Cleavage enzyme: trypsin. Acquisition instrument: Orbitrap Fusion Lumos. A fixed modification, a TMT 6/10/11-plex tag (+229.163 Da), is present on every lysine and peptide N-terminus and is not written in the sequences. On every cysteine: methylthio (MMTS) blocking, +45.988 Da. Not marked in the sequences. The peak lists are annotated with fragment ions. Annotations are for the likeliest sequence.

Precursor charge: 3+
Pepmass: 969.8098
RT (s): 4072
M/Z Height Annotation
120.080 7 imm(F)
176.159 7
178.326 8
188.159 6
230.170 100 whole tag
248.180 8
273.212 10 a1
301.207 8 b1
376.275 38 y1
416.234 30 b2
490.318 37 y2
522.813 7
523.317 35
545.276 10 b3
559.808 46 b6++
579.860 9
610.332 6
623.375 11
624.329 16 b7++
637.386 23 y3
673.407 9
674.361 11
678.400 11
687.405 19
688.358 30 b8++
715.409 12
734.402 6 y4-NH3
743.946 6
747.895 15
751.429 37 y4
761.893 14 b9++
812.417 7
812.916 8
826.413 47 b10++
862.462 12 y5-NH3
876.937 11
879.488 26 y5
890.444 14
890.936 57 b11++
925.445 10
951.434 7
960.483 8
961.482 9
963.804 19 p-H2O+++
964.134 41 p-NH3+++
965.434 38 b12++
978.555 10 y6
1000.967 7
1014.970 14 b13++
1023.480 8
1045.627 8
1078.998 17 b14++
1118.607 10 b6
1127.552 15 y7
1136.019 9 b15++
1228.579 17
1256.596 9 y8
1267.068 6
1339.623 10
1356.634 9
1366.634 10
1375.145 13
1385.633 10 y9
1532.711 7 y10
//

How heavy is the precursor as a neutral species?
2906.408 Da, which is the difference m/z − 1.00728 multiplied by 3.

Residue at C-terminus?
Lysine, i.e. K.

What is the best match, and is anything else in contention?
ADETKDEQFEQ[+0.9840]CVQNFNK, probability 99%

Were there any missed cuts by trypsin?
1 (after K5).

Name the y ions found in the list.
y1, y2, y3, y4, y5, y6, y7, y8, y9 and y10.